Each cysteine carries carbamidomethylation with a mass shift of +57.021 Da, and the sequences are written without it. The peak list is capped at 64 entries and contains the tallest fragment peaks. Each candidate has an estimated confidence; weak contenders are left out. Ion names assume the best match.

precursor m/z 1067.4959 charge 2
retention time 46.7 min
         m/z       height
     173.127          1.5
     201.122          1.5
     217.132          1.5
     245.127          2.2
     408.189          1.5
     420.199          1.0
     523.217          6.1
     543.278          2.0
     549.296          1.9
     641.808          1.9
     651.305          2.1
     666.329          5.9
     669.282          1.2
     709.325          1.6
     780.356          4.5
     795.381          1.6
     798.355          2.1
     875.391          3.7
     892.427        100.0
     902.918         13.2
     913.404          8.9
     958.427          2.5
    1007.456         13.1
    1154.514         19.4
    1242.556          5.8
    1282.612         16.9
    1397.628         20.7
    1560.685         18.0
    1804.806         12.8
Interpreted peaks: y3 (420.199), y5 (666.329), y6 (795.381), y7 (892.427), y8 (1007.456), y9 (1154.514), y10 (1282.612), y10^2+ (641.808), y11 (1397.628), y12 (1560.685), y14 (1804.806), y14^2+ (902.918), b2 (201.122), b10 (1242.556), y7-NH3 (875.391), y15-H2O^2+ (958.427), a2 (173.127), internal PF-CO (217.132), internal PF (245.127), internal PFY (408.189), internal PFYD (523.217), internal PFYDK (651.305)
Possible peptides:
1) SLEPFYDKFDPEFVNMR: secure
Mods: none; Formula: C99H140N22O29S; Calculated monoisotopic mass: 2132.9877 Da; Precursor error: -4.9 ppm; Intensity explained: 92%; Bonds covered: 11 of 16; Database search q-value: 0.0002; Protein match: H(+)-transporting two-sector ATPase (PPAR00522_LOCUS7494, A0A6U0VAK8); Neutral mass: 2132.977 Da; Residues the ladder does not order: S1-L2, P4-F5, F13-V14, N15-R17

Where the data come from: The sample was taken from Polytomella sp. SAG 198.80. Sample details: strain: SAG 198.80; material: cells; medium: HAP medium with acetate (1 gC/L); time: exponential growth phase. Peptides were generated by digestion with trypsin. MS used: Q Exactive HF.